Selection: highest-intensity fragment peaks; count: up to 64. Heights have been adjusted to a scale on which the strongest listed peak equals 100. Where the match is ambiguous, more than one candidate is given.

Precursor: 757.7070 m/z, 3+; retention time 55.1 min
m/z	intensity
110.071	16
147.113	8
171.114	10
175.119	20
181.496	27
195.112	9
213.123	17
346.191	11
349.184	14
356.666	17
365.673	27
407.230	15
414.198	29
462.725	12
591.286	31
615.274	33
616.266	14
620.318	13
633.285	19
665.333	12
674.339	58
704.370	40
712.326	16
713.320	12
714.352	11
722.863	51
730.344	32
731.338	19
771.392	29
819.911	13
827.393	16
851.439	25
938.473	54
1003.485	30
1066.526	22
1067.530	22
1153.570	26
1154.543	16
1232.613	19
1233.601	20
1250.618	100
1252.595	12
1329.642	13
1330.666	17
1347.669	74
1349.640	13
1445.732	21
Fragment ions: 171.114 -> b2; 175.119 -> y1; 195.112 -> PP internal; 349.184 -> y3; 591.286 -> y5; 615.274 -> b7-H2O; 616.266 -> b7-NH3; 633.285 -> b7; 665.333 -> y12-H2O^2; 674.339 -> y12^2; 704.370 -> y6; 712.326 -> b8-H2O; 713.320 -> b8-NH3; 714.352 -> y13-NH3^2; 722.863 -> y13^2; 730.344 -> b8; 771.392 -> y14^2; 819.911 -> y15^2; 827.393 -> b9; 851.439 -> y7; 938.473 -> y8; 1003.485 -> b11-H2O; 1066.526 -> y9; 1067.530 -> y9 iso1; 1153.570 -> y10; 1232.613 -> y11-H2O; 1233.601 -> y11-NH3; 1250.618 -> y11; 1347.669 -> y12
Interpretation: IGSSNSSPPPPPSQSFLNQSSR
ID confidence: 99%
Elemental formula: C96H151N29O35 | Theoretical neutral mass: 2270.0927 Da | Precursor mass error: +2.8 ppm | Bonds covered: 14 of 21 | Protein: C3H1-type domain-containing protein (TGME49_247450, A0A125YQ84)

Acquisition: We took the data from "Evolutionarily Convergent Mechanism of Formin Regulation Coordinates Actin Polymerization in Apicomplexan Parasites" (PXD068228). The origin of the sample is Toxoplasma gondii ME49. The sample: strain: ME49; extract: in-gel tryptic digest. The proteins underwent trypsin digestion. Data were collected on Orbitrap Eclipse.